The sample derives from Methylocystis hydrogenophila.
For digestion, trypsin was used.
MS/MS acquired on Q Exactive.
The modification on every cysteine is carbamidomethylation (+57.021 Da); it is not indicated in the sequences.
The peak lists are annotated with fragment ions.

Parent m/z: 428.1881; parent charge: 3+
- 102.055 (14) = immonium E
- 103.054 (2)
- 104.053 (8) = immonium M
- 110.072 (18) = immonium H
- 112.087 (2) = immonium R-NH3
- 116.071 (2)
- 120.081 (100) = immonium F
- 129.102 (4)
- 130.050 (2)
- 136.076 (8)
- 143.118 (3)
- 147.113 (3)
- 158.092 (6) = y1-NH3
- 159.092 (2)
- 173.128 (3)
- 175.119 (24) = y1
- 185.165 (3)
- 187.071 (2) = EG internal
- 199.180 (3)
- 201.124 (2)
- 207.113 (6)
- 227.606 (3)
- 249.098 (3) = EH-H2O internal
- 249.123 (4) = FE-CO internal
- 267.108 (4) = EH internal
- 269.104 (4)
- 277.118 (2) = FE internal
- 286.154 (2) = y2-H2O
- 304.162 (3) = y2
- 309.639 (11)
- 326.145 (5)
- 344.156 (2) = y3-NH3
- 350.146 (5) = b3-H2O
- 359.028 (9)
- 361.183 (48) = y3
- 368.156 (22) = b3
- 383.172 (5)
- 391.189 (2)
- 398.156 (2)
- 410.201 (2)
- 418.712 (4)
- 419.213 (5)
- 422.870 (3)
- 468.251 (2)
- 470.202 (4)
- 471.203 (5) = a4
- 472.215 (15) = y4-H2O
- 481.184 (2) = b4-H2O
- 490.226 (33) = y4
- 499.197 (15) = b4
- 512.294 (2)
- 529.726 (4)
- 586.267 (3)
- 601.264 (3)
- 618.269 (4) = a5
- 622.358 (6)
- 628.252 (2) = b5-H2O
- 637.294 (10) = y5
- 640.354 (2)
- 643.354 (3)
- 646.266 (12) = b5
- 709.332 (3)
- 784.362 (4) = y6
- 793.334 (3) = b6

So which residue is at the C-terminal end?
R = arginine.

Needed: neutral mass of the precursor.
1281.542 Da, obtained as 3 × (m/z − 1.00728).

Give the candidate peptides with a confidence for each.
TEHMFFEGER 99%